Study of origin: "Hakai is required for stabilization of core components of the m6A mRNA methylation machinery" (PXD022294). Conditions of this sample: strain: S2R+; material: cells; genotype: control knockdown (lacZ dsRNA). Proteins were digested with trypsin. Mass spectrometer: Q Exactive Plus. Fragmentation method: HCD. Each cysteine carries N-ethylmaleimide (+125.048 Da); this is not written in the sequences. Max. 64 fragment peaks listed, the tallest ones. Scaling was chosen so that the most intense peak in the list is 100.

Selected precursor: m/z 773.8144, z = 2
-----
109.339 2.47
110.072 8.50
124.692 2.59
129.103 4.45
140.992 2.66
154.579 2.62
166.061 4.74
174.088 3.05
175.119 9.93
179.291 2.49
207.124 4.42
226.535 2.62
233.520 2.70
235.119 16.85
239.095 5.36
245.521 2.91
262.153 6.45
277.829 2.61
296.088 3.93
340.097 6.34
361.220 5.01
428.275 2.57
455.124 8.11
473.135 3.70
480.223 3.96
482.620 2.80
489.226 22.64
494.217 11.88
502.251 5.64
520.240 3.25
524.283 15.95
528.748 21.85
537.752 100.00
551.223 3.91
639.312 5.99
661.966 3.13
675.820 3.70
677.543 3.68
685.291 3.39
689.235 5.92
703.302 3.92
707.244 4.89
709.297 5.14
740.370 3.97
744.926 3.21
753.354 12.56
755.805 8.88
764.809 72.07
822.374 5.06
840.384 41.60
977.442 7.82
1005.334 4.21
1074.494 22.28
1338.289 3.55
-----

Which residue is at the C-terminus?
The residue is arginine (R).

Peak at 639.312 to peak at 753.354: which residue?
Between the peaks lies a gap of 114.042, matching asparagine (N), for which the residue mass is 114.043.

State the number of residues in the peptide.
12 amino acid residues.

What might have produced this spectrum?
ECDPHSNDYVSR
Est. probability: 0.99
Other candidates: none found

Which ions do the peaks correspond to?
110.072 = imm H | 175.119 = y1+ | 207.124 = internal-PH-CO | 235.119 = internal-PH | 262.153 = y2+ | 340.097 = b2-H2O+ | 361.220 = y3+ | 455.124 = b3-H2O+ | 473.135 = b3+ | 480.223 = y8-H2O++ | 489.226 = y8++ | 524.283 = y4+ | 528.748 = y9-H2O++ | 537.752 = y9++ | 551.223 = internal-PHSND | 639.312 = y5+ | 689.235 = b5-H2O+ | 707.244 = b5+ | 709.297 = y11++ | 753.354 = y6+ | 764.809 = parent-H2O++ | 822.374 = y7-H2O+ | 840.384 = y7+ | 977.442 = y8+ | 1005.334 = b8-H2O+ | 1074.494 = y9+

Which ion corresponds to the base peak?
The signal at m/z 537.752 corresponds to y9++, namely the last 9 residues (PHSNDYVSR), charge 2+.